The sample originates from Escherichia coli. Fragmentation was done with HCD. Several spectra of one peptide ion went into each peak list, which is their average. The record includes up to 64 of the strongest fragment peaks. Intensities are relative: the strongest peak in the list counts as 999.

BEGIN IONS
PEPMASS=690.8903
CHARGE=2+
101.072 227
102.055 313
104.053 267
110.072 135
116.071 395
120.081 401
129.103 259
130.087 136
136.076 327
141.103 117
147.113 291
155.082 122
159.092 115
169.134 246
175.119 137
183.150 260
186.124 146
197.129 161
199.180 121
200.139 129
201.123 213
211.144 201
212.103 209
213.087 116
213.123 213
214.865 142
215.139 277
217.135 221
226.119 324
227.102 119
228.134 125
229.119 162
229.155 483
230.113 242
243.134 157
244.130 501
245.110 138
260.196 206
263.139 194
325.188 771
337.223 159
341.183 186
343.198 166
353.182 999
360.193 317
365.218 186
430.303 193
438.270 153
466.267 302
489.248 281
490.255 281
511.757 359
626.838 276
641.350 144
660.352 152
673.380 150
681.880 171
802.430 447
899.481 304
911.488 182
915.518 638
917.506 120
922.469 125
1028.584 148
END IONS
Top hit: Q[Gln->pyro-Glu]GALLLEQDGIIK
Confidence: 0.99
Elemental formula: C62H105N15O20
Theoretical neutral mass: 1379.7660 Da
Bonds covered: 7 of 12
Source protein: Bifunctional ligase/repressor BirA (birA, P06709)
Organism: Escherichia coli
Residues whose order the peaks leave open: Q1-L4, Q8-D9, G10-I11
Peaks accounted for:
Q immonium: 101.072
E immonium: 102.055
y1-H2O: 129.103
y1-NH3: 130.087
y1: 147.113
a3: 212.103
y2: 260.196
a4: 325.188
b4: 353.182
y4: 430.303
a5: 438.270
b5: 466.267
y6: 673.380
precursor-H2O++: 681.880
y7: 802.430
y8: 915.518